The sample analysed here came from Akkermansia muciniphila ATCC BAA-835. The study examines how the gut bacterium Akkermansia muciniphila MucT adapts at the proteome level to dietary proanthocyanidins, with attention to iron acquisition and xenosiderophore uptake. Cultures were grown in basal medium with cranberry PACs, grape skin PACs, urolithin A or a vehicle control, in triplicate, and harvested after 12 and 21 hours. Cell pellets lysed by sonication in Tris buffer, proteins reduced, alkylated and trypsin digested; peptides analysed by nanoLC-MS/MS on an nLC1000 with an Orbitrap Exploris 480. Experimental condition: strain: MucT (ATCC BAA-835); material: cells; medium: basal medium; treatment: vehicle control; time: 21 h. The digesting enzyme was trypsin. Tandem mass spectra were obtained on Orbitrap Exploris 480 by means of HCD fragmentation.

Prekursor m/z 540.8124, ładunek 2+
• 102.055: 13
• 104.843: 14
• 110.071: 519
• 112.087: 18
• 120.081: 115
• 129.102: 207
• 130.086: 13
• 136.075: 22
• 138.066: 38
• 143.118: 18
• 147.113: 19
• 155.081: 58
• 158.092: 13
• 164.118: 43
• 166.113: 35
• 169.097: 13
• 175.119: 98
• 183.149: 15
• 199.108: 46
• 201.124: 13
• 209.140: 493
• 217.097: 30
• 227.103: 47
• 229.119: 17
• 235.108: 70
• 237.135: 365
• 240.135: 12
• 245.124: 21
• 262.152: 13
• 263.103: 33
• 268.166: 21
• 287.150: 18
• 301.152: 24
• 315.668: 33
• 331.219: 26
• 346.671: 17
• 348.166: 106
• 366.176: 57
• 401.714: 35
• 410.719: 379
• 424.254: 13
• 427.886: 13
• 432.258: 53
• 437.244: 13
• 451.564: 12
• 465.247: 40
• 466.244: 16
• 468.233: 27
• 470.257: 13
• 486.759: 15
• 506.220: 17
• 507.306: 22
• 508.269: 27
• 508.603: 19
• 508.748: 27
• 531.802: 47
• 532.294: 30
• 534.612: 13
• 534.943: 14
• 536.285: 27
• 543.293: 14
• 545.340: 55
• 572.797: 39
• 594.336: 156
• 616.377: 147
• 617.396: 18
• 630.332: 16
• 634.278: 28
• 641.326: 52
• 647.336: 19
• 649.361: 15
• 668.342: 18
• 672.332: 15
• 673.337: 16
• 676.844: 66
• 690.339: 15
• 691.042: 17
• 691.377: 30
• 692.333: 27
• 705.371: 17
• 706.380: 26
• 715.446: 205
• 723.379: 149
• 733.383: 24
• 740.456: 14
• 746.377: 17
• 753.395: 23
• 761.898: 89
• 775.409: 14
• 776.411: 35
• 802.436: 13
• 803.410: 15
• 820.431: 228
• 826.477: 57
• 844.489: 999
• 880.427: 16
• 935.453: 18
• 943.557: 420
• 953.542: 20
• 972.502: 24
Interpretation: HVEVALGISR, probability 99%
Explained intensity: 57%
Bond coverage: 9 of 9
Taxon: Akkermansia muciniphila
Measured neutral mass: 1079.610 Da
Residues the ladder does not order: none
Peak annotations:
102.055 → immonium E
110.071 → immonium H
112.087 → immonium R-17
158.092 → y1-17
175.119 → y1
201.124 → int(IS)
209.140 → a2
229.119 → int(VE)
237.135 → b2
245.124 → y2-17
262.152 → y2
348.166 → b3-18
366.176 → b3
432.258 → y4
465.247 → b4
531.802 → prec-18^2
532.294 → prec-17^2
536.285 → b5
545.340 → y5
616.377 → y6
649.361 → b6
706.380 → b7
715.446 → y7
826.477 → y8-18
844.489 → y8
943.557 → y9
Likely interfering peptide: FDPESFRGK [z=2] - y1 147.113, b2 263.103, y4 507.306, y5 594.336, y6 723.379, y7 820.431, y8 935.453